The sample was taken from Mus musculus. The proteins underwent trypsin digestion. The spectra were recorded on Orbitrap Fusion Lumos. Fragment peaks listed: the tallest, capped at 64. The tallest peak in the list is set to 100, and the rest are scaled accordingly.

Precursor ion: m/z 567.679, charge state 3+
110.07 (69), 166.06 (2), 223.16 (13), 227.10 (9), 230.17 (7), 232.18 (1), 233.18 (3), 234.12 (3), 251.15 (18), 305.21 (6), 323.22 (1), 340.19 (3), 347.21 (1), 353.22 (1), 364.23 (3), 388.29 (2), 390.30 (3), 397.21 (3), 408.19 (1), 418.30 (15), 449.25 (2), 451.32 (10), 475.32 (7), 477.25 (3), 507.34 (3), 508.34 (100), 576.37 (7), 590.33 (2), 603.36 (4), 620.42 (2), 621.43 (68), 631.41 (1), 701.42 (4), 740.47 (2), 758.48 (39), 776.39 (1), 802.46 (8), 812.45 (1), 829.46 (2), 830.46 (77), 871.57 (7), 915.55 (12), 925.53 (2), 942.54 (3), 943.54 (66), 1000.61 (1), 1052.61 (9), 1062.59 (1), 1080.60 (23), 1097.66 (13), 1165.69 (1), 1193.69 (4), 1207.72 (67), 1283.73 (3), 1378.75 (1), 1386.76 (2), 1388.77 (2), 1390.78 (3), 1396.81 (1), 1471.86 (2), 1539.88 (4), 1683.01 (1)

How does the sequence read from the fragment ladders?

Precursor neutral mass is 1700.015 Da (m/z 567.679, charge state 3+).

y ladder from the C-terminus, baseline water + proton = 19.018:
y1 451.32: +432.30 = K(+304.21)
y2 508.34: +57.02 = G
y3 621.43: +113.09 = L/I
y4 758.48: +137.05 = H
y5 871.57: +113.09 = L/I
y6 1000.61: +129.04 = E
y7 1097.66: +97.05 = P
y? 1283.73: +186.07 = tentatively W, or A + D, or E + G, order unknown
Delta (MH+ - last y): 417.29 = L/I with the terminal +304.21

Beginning at a proton (1.007), read the b ions from the N-terminus:
b1 418.30: +417.29 = L/I with the terminal +304.21
b2 475.32: +57.02 = G
b4 701.42: +226.10 = tentatively E + P, order unknown
b5 830.46: +129.04 = E
b6 943.54: +113.08 = L/I
b7 1080.60: +137.06 = H
b8 1193.69: +113.09 = L/I
What remains between the final b ion and the whole peptide (MH+, less water)? 489.32 = tentatively G + K(+304.21), order unknown

Between the cleavages of b 475.32 and y 1097.66, by the precursor mass: 129.05 = E

Matched to [TMTpro]-LGEPELHLGK[TMTpro], 1700.012 Da calc. The steps do not tell L from I, so the letters chosen there are not shown by the ladders.

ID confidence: 99%
Peaks accounted for:
ion	m/z
imm(H)	110.07
LH-CO internal	223.16
EP internal	227.10
LH internal	251.15
tag ion	305.21
PEL internal	340.19
LHL internal	364.23
a1	390.30
b1	418.30
y1	451.32
b2	475.32
PELH internal	477.25
y2	508.34
a3	576.37
PELHL internal	590.33
y3	621.43
b4	701.42
y4-H2O	740.47
y4	758.48
a5	802.46
b5-H2O	812.45
b5	830.46
y5	871.57
a6	915.55
b6-H2O	925.53
b6	943.54
y6	1000.61
a7	1052.61
b7-H2O	1062.59
b7	1080.60
y7	1097.66
a8	1165.69
b8	1193.69
y9	1283.73